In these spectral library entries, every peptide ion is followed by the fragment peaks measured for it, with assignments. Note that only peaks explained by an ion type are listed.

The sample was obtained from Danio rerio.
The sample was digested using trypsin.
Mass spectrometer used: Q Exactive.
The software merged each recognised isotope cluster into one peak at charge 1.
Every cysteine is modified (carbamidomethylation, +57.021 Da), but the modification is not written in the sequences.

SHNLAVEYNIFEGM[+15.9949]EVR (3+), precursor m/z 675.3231
* 102.055  15 immonium E
* 110.071  43 immonium H
* 120.081  67 immonium F
* 136.076  100 immonium Y
* 171.113  5 internal-AV
* 175.119  24 y1
* 200.139  17 internal-NL-CO
* 201.123  13 internal-VE-CO
* 225.098  29 b2
* 228.134  11 internal-NL
* 229.117  5 internal-VE
* 249.123  10 internal-FE-CO
* 274.187  14 y2
* 277.116  6 internal-FE
* 278.113  26 internal-YN
* 339.141  15 b3
* 403.229  5 y3
* 424.229  5 a4
* 452.223  24 b4
* 505.248  6 b5-H2O
* 523.260  43 b5
* 543.287  40 y5-CH4SO
* 607.286  48 y5
* 622.329  44 b6
* 672.330  40 y6-CH4SO
* 718.321  5 y6-H2O
* 733.356  8 b7-H2O
* 736.328  57 y6
* 751.372  61 b7
* 819.397  90 y7-CH4SO
* 883.397  92 y7
* 914.442  20 b8
* 996.473  11 y8
* 1028.479  45 b9
* 1110.516  5 y9
* 1141.553  22 b10
ID confidence: confident

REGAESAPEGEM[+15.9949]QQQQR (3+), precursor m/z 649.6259
* 175.119  24 y1
* 303.177  15 y2
* 431.233  19 y3
* 543.252  15 b5
* 559.296  10 y4
* 630.281  11 b6
* 673.321  51 a7
* 687.349  20 y5
* 701.321  100 b7
* 927.414  11 b9
* 1113.463  12 b11
* 1246.540  42 y10
ID confidence: confident

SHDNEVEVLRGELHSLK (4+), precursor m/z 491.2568
* 102.055  21 immonium E
* 110.072  40 immonium H
* 129.102  32 y1-H2O
* 130.086  19 y1-NH3
* 147.113  28 y1
* 173.128  7 internal-SL-CO
* 197.103  4 a2
* 201.123  12 internal-SL
* 225.098  36 b2
* 229.119  5 internal-EV
* 260.196  10 y2
* 322.117  4 b3-H2O
* 340.125  6 b3
* 347.230  15 y3
* 454.167  17 b4
* 484.286  4 y4
* 583.210  52 b5
* 690.409  6 y12++
* 1052.621  19 y9
* 1151.688  41 y10
* 1262.719  35 y11-H2O
* 1280.730  100 y11
ID confidence: confident